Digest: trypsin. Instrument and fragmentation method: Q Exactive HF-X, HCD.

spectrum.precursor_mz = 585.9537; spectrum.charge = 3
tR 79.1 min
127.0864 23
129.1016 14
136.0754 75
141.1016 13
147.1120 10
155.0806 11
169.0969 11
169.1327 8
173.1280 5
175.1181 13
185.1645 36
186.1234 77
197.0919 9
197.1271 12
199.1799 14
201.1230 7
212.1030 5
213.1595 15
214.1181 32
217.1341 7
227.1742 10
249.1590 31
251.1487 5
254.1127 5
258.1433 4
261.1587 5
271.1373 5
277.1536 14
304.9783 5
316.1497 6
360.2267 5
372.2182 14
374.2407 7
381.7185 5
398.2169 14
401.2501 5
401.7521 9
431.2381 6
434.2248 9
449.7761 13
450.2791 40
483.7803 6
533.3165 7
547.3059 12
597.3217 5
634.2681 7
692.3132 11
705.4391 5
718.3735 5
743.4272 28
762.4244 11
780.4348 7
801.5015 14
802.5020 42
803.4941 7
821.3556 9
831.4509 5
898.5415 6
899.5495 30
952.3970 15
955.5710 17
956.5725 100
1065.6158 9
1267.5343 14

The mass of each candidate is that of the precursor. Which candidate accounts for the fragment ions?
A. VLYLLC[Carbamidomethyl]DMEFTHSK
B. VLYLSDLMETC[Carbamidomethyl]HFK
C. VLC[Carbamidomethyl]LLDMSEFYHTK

It is B, VLYLSDLMETC[Carbamidomethyl]HFK.

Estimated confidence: firm
Ion assignments: 147.1120 (y1 +K) | 431.2381 (y3 +HF) | 692.3132 (y5 +TC[Carbamidomethyl]) | 821.3556 (y6 +E) | 952.3970 (y7 +M) | 1267.5343 (y10 +SDL) | 634.2681 (y10^2+) | 213.1595 (b2 +VL) | 129.1016 (y1-H2O) | 277.1536 (y2-NH3) | 185.1645 (a2) | 316.1497 (int LSD) | 136.0754 (immonium Y)